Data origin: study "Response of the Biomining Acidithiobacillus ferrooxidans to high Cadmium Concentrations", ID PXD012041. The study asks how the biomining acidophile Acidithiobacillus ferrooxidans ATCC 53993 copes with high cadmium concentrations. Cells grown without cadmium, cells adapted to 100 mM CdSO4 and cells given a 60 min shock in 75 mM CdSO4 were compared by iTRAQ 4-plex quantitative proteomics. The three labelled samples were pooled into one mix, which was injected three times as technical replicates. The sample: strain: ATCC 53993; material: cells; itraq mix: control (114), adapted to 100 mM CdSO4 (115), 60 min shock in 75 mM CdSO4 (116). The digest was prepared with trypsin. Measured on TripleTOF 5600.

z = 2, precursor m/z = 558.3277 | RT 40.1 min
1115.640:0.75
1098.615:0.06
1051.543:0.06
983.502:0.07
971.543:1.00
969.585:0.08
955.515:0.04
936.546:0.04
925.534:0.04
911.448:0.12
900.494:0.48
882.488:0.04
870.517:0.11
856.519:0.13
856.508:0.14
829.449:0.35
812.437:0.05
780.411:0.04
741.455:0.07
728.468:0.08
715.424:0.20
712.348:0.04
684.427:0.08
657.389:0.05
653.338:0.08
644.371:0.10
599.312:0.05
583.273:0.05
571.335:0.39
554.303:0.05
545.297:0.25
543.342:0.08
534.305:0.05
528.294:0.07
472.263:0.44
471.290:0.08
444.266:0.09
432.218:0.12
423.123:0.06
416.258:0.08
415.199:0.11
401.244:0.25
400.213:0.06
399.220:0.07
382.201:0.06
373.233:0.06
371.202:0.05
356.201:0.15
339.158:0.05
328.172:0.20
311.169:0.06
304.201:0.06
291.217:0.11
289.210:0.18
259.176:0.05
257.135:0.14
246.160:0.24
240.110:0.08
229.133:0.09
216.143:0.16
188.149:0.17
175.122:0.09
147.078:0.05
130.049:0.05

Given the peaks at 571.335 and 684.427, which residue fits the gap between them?
The two peaks differ by 113.092; this matches leucine or isoleucine (L/I), residue mass 113.084.

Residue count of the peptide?
It contains 10 residues.

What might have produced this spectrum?
1. [iTRAQ4plex]-AANAVIGEAR | 0.99

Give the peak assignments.
175.122 -> y1 | 246.160 -> y2 | 432.218 -> y4 | 545.297 -> y5 | 644.371 -> y6 | 829.449 -> y8 | 900.494 -> y9 | 216.143 -> b1 | 472.263 -> b4 | 571.335 -> b5 | 684.427 -> b6 | 229.133 -> y2-NH3 | 415.199 -> y4-NH3 | 812.437 -> y8-NH3 | 882.488 -> y9-H2O | 554.303 -> b5-NH3 | 188.149 -> a1 | 373.233 -> a3 | 444.266 -> a4 | 399.220 -> int. VIGE

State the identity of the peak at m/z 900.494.
m/z 900.494 is y9: the last 9 residues (ANAVIGEAR), charge 1+.

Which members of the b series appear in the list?
b1, b4, b5 and b6.

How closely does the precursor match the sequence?
Calculated m/z: 558.3181; error: +17.2 ppm.

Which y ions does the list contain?
y1, y2, y4, y5, y6, y8 and y9.